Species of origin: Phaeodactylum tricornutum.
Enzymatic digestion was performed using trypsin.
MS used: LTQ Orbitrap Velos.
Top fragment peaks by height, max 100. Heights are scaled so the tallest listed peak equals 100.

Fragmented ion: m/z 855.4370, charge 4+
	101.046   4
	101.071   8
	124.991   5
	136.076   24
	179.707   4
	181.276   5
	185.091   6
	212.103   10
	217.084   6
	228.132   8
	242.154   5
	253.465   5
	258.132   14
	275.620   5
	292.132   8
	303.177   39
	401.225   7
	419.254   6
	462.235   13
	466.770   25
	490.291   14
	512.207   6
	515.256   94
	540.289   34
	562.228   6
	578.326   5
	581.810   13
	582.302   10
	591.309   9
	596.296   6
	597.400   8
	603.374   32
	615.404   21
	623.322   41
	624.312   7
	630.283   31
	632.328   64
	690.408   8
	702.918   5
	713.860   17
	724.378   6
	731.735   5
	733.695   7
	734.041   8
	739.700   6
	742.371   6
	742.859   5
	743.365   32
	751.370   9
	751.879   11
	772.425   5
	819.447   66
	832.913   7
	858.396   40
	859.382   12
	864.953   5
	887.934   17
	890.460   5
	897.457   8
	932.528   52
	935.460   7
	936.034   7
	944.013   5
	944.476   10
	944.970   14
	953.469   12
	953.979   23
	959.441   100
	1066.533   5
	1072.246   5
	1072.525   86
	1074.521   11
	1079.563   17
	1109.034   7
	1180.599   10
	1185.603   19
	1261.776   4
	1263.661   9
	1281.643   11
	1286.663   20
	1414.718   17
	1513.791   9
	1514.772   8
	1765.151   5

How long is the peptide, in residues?
Peptide length = 27 residues.

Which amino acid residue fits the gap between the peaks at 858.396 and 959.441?
The gap amounts to 101.045; the matching residue is threonine (T) at residue mass 101.048.

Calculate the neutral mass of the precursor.
With 1.00728 as the proton mass, (m/z − 1.00728) × 4 = 3417.719 Da.

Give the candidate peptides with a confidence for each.
* [iTRAQ8plex]-NALSEIM[Oxidation]TTYGYQIVQTLITDLDPDQR	secure

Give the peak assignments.
959.441: y8
515.256: y4
1072.525: y9
819.447: b5
932.528: b6
858.396: y7
303.177: y2
603.374: b3
743.365: y6
630.283: y5
136.076: immonium Y
1286.663: y11
1185.603: y10
1079.563: b7
1414.718: y12
258.132: y4^2+
490.291: b2
462.235: internal-GYQI
1513.791: y13
1263.661: b9-H2O
690.408: b4
101.071: immonium Q
228.132: internal-VQ
419.254: b1